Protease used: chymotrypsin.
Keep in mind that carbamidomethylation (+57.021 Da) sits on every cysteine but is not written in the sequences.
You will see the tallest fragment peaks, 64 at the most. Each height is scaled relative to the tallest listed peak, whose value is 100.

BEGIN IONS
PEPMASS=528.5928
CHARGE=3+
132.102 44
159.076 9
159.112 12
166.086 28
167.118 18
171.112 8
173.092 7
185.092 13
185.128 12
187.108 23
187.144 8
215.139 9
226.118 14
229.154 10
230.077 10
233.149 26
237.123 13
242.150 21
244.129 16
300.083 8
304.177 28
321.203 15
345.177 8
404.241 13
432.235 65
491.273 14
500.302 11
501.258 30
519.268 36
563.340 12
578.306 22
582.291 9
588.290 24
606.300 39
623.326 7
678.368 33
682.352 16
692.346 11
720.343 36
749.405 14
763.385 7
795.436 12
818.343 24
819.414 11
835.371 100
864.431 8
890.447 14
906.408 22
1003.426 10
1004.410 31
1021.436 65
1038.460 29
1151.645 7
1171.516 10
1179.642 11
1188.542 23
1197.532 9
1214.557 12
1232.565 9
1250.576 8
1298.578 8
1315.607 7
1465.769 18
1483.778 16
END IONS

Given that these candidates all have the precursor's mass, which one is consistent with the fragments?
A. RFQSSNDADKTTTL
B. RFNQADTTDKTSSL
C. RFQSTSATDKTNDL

Choose A, RFQSSNDADKTTTL. Matched b and y fragment ions: 15 for A, 2 for B and 4 for C.

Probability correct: 0.99
Peak identities:
* 132.102 = y1
* 233.149 = y2
* 563.340 = y5
* 678.368 = y6
* 749.405 = y7
* 864.431 = y8
* 304.177 = b2
* 432.235 = b3
* 519.268 = b4
* 606.300 = b5
* 720.343 = b6
* 835.371 = b7
* 906.408 = b8
* 1021.436 = b9
* 1250.576 = b11
* 215.139 = y2-H2O
* 501.258 = b4-H2O
* 588.290 = b5-H2O
* 818.343 = b7-NH3
* 1003.426 = b9-H2O
* 1004.410 = b9-NH3
* 1232.565 = b11-H2O
* 404.241 = a3
* 491.273 = a4
* 578.306 = a5
* 692.346 = a6
* 230.077 = internal ND
* 244.129 = internal DK
* 345.177 = internal DKT